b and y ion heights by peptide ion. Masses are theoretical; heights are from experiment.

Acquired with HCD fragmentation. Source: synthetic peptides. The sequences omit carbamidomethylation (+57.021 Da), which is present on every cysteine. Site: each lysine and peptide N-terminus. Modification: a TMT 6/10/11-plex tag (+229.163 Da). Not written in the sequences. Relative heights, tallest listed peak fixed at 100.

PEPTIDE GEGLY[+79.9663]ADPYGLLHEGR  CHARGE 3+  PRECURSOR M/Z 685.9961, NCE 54
175.1190 24 y1
232.1404 46 y2
249.6246 10 y4++
287.1917 25 b1
361.1830 22 y3
416.2343 59 b2
473.2557 100 b3
498.2419 17 y4
586.3398 62 b4
611.3260 8 y5
724.4100 2 y6
781.4315 9 y7
829.3694 11 b5
900.4066 1 b6
944.4948 3 y8
1015.4335 6 b7
1041.5476 1 y9

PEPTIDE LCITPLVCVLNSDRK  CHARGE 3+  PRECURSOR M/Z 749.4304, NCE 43
266.6920 60 y2++
324.2055 3 y3++
343.2543 75 b1
367.7216 5 y4++
376.2757 53 y1
424.7430 3 y5++
481.2850 5 y6++
503.2849 100 b2
530.8193 5 y7++
532.3768 42 y2
610.8346 6 y8++
616.3690 46 b3
647.4038 3 y3
660.3688 5 y9++
716.9108 3 y10++
717.4167 87 b4
734.4358 7 y4
765.4372 22 y11++
815.9611 8 y12++
848.4788 9 y5
872.5031 2 y13++
927.5535 28 b6
952.5184 4 y14++
961.5628 11 y6
1026.6219 13 b7
1060.6312 6 y7
1186.6526 6 b8
1220.6619 16 y8
1319.7303 8 y9
1432.8143 3 y10
1512.8479 4 b11
1529.8671 12 y11
1630.9148 1 y12

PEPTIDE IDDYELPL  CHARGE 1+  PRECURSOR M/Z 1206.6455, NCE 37
229.1547 8 y2
343.2543 16 b1
458.2812 28 b2
573.3082 100 b3
736.3715 29 b4
865.4141 55 b5
978.4982 5 b6

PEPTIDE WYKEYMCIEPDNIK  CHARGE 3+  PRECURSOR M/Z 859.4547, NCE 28
376.2757 31 y1
408.2448 12 y5++
416.2495 4 b1
489.3598 6 y2
533.3103 11 b4++
603.4027 21 y3
614.8420 15 b5++
680.3622 19 b6++
718.4297 5 y4
760.3776 27 b7++
815.4824 60 y5
816.9196 33 b8++
881.4409 100 b9++
929.9672 4 b10++
944.5250 14 y6
987.4807 6 b11++
1044.5022 4 b12++
1057.6091 4 y7
1101.0442 4 b13++
1359.7172 3 b6

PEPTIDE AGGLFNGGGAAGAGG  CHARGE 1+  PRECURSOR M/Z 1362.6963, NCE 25
301.2073 9 b1
358.2288 10 b2
415.2502 12 b3
528.3343 30 b4
675.4027 54 b5
688.3009 6 y10
789.4457 69 b6
835.3693 6 y11
846.4671 28 b7
903.4886 37 b8
960.5101 34 b9
1031.5471 86 b10
1062.4963 20 y14
1102.5842 100 b11
1159.6057 39 b12
1230.6428 96 b13
1287.6643 30 b14

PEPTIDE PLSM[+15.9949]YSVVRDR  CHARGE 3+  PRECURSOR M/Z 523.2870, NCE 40
175.1190 100 y1
223.6271 2 y3++
273.1613 3 y4++
290.1459 12 y2
322.6956 10 y5++
327.2230 4 b1
366.2116 6 y6++
440.3070 31 b2
446.2470 2 y3
447.7432 11 y7++
527.3391 50 b3
545.3154 6 y4
644.3839 6 y5
674.3745 64 b4
697.3710 8 b10++
731.4158 8 y6
837.4378 2 b5
894.4792 4 y7
924.4698 6 b6
1023.5382 3 b7

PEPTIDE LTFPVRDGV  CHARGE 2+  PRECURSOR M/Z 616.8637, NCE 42
118.0863 8 y1
175.1077 10 y2
273.1557 16 y5++
290.1347 3 y3
321.6821 1 y6++
343.2543 56 b1
444.3019 60 b2
446.2358 12 y4
472.3000 12 b6++
529.8134 15 b7++
545.3042 5 y5
558.3242 3 b8++
591.3704 100 b3
642.3569 23 y6
688.4232 5 b4
787.4915 11 b5
789.4254 12 y7
890.4730 23 y8

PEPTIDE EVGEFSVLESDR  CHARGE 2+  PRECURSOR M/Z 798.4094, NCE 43
175.1190 100 y1
290.1459 5 y2
359.2128 81 b1
377.1779 39 y3
458.2812 22 b2
506.2205 8 y4
515.3027 16 b3
619.3046 8 y5
644.3453 51 b4
718.3730 4 y6
791.4137 26 b5
805.4050 7 y7
878.4457 44 b6
952.4734 13 y8
977.5141 12 b7
1081.5160 2 y9
1090.5981 2 b8
1138.5375 13 y10
1237.6060 14 y11
1421.6997 6 b11

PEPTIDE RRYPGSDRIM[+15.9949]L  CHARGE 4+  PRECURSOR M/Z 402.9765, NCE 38
132.1019 16 y1
181.4623 9 b2+++
193.6393 1 b1++
235.8168 3 b3+++
268.1677 1 b4+++
271.6898 9 b2++
279.1373 3 y2
287.1748 4 b5+++
316.1855 3 b6+++
353.2215 3 b3++
354.5278 50 b7+++
386.2713 3 b1
392.2214 11 y3
401.7479 3 b4++
406.5616 100 b8+++
430.2586 7 b5++
444.2562 19 b9+++
473.7747 4 b6++
531.2881 53 b7++
609.3387 4 b8++
612.3137 1 y10++

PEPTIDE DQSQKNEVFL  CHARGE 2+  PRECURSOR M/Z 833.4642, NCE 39
132.1019 1 y1
279.1703 7 y2
345.1971 69 b1
473.2557 25 b2
523.3057 15 b5++
560.2878 18 b3
580.3272 41 b6++
644.8485 100 b7++
688.3463 21 b4
694.3827 21 b8++
767.9169 6 b9++
978.5822 3 y6
1159.6472 2 b6
1193.6727 1 y8
1288.6897 2 b7
1321.7313 1 y9

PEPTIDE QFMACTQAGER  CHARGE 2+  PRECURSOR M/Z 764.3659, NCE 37
175.1190 80 y1
304.1616 4 y2
358.2288 100 b1
361.1830 12 y3
432.2201 21 y4
505.2972 64 b2
560.2787 11 y5
636.3377 62 b3
661.3264 14 y6
707.3748 62 b4
821.3571 16 y7
867.4055 33 b5
892.3942 33 y8
968.4531 22 b6
1023.4346 39 y9
1096.5117 18 b7
1167.5488 7 b8
1170.5031 69 y10
1224.5703 6 b9

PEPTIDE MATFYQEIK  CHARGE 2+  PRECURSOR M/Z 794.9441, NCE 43
361.2107 100 b1
376.2757 85 y1
432.2478 79 b2
489.3598 37 y2
533.2955 71 b3
618.4024 19 y3
680.3639 51 b4
746.4610 11 y4
843.4272 21 b5
909.5243 9 y5
971.4858 11 b6
1100.5284 10 b7

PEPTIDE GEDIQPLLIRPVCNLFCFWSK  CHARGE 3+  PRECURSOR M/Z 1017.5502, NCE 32
376.2757 27 y1
416.2343 20 b2
463.3078 33 y2
531.2612 100 b3
644.3453 27 b4
649.3871 20 y3
682.9086 20 b10++
772.4039 67 b5
796.4555 13 y4
918.0060 7 b14++
956.4861 13 y5
974.5480 7 b15++
982.5406 13 b7
1048.0822 7 b16++
1095.6248 13 b8
1103.5546 13 y6
1128.0975 7 b17++
1140.1234 27 y16++
1201.6317 7 b18++
1204.1526 7 y17++
1208.7089 7 b9
1260.6947 33 y18++
1686.8334 13 y11